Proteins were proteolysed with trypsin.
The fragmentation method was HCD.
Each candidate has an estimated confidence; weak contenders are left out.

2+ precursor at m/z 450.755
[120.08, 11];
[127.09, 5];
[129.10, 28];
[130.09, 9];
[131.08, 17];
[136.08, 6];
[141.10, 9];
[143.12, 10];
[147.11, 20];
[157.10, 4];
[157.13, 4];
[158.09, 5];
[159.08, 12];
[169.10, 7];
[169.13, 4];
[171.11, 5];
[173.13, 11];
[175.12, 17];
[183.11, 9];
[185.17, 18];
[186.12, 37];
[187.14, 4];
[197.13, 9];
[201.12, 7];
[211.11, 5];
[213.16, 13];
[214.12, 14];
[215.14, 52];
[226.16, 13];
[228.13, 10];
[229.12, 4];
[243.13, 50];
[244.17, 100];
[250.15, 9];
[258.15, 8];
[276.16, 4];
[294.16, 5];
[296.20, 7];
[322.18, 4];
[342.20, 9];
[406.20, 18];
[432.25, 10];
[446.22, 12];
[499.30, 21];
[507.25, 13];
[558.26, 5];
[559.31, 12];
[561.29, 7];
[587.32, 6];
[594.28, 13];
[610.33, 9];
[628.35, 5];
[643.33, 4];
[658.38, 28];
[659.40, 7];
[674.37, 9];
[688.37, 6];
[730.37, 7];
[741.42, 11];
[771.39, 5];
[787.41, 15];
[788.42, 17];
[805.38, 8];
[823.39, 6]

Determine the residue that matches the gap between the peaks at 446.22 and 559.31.
With a residue mass of 113.08, leucine or isoleucine (L/I) matches the gap of 113.09.

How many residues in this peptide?
8 residues in total.

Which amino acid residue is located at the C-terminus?
The residue is lysine (K).

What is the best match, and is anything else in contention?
{"LEVISDPK": "very strong"}

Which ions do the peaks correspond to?
147.11: y1
244.17: y2
446.22: y4
559.31: y5
658.38: y6
243.13: b2
342.20: b3
129.10: y1-H2O
130.09: y1-NH3
226.16: y2-H2O
215.14: a2

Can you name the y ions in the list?
y1, y2, y4, y5 and y6.

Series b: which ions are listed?
b2 and b3.

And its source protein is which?
Thiazole synthase (thiG, A0A0R6M3D2, Undaria pinnatifida), residues 109 to 116; number of other genes with the same peptide: 1.